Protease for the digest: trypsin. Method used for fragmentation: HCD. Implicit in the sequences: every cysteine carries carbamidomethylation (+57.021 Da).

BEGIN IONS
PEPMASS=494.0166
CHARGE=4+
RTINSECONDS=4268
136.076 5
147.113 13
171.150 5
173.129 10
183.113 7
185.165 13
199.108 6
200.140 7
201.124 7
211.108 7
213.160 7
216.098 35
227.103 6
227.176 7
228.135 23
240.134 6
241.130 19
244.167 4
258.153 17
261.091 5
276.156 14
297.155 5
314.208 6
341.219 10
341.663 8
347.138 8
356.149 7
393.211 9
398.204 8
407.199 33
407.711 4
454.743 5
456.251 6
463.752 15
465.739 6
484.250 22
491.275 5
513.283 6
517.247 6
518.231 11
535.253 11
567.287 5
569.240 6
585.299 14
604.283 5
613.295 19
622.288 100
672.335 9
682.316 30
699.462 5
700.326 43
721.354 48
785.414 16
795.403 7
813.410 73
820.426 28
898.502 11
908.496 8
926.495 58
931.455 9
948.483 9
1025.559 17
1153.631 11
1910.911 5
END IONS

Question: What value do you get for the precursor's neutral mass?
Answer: 1972.037 Da, i.e. (m/z − 1.00728) × 4.

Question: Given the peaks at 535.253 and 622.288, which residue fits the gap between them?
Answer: Between the peaks lies a gap of 87.035, matching serine (S), for which the residue mass is 87.032.

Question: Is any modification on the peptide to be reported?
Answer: No, none to report.

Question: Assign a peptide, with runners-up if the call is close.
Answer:
  TRPEESLLVQVVSQMEK [confident, 99%]

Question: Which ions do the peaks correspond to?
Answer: y1 +K at 147.113; y2 +E at 276.156; y3 +M at 407.199; y4 +Q at 535.253; y5 +S at 622.288; y6 +V at 721.354; y7 +V at 820.426; y8 +Q at 948.483; b2 +TR at 258.153; b4 +PE at 484.250; b5 +E at 613.295; b6 +S at 700.326; b7 +L at 813.410; b8 +L at 926.495; b8++ at 463.752; b9 +V at 1025.559; b9++ at 513.283; b10 +Q at 1153.631; y4-H2O at 517.247; y4-NH3 at 518.231; y5-H2O at 604.283; y8-NH3 at 931.455; y8-H2O++ at 465.739; b2-NH3 at 241.130; b6-H2O at 682.316; b6-H2O++ at 341.663; b7-H2O at 795.403; b7-H2O++ at 398.204; b8-H2O at 908.496; b8-H2O++ at 454.743; a5 at 585.299; a6 at 672.335; a7 at 785.414; a8 at 898.502; int(SL-CO) at 173.129; int(SL-H2O) at 183.113; int(LV-CO) at 185.165; int(PE-CO) at 199.108; int(VQ-CO) at 200.140; int(SL) at 201.124; int(LV) at 213.160; int(SQ) at 216.098; int(PE) at 227.103; int(LL) at 227.176; int(VQ) at 228.135; int(ME) at 261.091; int(SLL) at 314.208; int(LVQ) at 341.219; int(SQM) at 347.138; int(PEE) at 356.149

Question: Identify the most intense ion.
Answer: At m/z 622.288 the ion is y5, which denotes the last 5 residues (SQMEK), charge 1+.

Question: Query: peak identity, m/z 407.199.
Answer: The m/z 407.199 peak is y3, meaning the last 3 residues (MEK), charge 1+.

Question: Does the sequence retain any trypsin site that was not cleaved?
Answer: Missed sites: 0.

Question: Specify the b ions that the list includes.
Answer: b2, b4, b5, b6, b7, b8, b9 and b10.